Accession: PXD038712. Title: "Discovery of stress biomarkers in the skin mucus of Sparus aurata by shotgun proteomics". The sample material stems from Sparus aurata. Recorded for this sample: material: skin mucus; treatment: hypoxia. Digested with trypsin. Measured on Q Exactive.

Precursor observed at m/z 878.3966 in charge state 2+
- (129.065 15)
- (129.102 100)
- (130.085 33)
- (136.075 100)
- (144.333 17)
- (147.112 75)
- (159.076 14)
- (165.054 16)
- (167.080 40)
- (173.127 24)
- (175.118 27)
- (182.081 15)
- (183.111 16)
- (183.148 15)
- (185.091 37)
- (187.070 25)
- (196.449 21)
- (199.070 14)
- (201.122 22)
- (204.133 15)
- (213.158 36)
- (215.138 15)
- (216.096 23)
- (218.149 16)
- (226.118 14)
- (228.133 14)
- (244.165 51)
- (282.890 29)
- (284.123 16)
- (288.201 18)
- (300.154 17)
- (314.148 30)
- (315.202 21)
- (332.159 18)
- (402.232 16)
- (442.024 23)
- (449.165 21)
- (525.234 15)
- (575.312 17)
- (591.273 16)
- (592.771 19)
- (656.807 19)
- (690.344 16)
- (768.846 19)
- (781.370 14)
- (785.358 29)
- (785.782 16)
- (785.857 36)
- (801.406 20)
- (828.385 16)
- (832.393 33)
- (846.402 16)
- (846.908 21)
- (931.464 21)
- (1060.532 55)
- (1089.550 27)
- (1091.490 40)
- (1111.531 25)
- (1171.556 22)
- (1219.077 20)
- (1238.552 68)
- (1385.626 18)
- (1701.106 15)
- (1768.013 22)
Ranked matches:
1. ADPSFFC[Carbamidomethyl]VNC[Carbamidomethyl]GVSAPK - 0.99
Molecular formula: C76H114N20O24S2 | Explained intensity: 38% | Source protein: Zinc fingers and homeoboxes 3b (ZHX3, A0A671WEV3) | Species: Sparus aurata
Peaks accounted for:
129.102 y1-H2O
130.085 y1-NH3
147.112 y1
159.076 a2
187.070 b2
244.165 y2
284.123 b3
314.148 PSF-H2O internal
315.202 y3
332.159 PSF internal
402.232 y4
785.358 y14^2
785.857 y14^2 M+1
832.393 y8
931.464 y9
1091.490 y10
1238.552 y11
1385.626 y12